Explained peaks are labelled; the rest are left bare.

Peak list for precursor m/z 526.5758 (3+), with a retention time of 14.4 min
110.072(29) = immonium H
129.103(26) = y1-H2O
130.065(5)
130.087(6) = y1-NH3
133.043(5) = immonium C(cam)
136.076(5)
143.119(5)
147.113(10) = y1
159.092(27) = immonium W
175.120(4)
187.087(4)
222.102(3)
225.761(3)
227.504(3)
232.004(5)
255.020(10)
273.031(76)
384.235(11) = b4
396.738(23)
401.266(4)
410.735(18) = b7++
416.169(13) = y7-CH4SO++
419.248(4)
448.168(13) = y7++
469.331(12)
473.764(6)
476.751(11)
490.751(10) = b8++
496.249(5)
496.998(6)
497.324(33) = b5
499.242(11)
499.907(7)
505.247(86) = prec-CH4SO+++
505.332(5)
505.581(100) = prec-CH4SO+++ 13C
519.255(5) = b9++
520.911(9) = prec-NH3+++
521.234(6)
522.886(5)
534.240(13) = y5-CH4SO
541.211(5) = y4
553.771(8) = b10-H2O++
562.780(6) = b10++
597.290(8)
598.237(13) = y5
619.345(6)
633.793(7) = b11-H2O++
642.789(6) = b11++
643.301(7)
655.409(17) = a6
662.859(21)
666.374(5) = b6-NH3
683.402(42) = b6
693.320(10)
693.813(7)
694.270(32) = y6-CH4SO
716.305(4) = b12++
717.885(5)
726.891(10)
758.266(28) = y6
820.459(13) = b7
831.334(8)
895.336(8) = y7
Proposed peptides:
#1 RAVGIWHC(+57.02)GSC(+57.02)M(+15.99)K | 99%
PTMs: carbamidomethylation on C8, carbamidomethylation on C11 and oxidation on M12
Elemental formula: C65H104N22O18S3
Calculated monoisotopic mass: 1576.7061 Da
Precursor mass error: -0.3 ppm
Intensity explained: 66%
Bond coverage: 9 of 12
Source protein: Large ribosomal subunit protein eL43 (RPL37A, P61513)
Protein positions: 50-62
Protein's organism: Homo sapiens
Stretches of unproven order: R1-G4

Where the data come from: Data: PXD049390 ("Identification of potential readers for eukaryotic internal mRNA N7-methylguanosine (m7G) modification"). Taxonomy: Homo sapiens. The digestion used trypsin. The instrument was Orbitrap Fusion Lumos.